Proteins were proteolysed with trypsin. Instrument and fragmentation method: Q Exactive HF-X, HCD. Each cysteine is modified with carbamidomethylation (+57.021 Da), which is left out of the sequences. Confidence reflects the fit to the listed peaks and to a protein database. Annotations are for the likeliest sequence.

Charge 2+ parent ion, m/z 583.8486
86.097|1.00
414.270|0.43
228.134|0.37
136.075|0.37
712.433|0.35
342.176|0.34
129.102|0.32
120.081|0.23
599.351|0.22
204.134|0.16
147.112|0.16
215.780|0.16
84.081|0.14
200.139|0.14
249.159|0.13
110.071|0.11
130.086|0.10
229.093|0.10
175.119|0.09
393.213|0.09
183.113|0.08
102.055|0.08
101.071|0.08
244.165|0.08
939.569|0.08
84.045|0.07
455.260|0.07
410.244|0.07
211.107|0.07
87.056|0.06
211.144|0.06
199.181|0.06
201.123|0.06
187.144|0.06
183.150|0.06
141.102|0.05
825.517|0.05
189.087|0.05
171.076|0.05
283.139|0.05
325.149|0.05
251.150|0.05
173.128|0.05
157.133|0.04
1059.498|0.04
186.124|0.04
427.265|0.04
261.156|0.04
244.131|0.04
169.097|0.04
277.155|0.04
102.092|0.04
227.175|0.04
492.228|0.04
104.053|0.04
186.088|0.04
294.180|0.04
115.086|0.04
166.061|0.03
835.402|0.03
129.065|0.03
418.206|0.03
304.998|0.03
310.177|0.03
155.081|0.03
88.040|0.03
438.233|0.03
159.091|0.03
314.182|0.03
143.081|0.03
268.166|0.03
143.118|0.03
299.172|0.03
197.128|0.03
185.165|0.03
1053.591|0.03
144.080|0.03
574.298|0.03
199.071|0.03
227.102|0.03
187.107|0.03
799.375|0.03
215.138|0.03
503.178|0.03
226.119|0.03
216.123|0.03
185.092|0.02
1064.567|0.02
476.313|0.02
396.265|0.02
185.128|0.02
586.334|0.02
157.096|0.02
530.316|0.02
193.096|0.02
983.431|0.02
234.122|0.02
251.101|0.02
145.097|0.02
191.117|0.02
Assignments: y1 at 147.11, y2 at 204.13, y4 at 414.27, y6 at 599.35, y7 at 712.43, y8 at 825.52, y9 at 939.57, b2 at 228.13, b3 at 342.18, b4 at 455.26, y1-H2O at 129.10, y1-NH3 at 130.09, y2-H2O at 186.12, y2-NH3 at 187.11, b2-NH3 at 211.11, b3-NH3 at 325.15, b4-NH3 at 438.23, a2 at 200.14, a3 at 314.18, a4 at 427.27, internal PI-CO at 183.15, internal GQ at 186.09, internal II-CO at 199.18, internal PI at 211.14, internal QP at 226.12, internal II at 227.18, internal NN at 229.09, internal PIG at 268.17, internal GQP at 283.14, internal IGQ at 299.17, Q-NH3 immonium at 84.05, K-NH3 immonium at 84.08, L/I immonium at 86.10, N immonium at 87.06, Q immonium at 101.07
Ranked matches:
  INNIIGQPIGK	99%
Share of listed intensity explained: 60% | Cleavages seen: 7 of 10 | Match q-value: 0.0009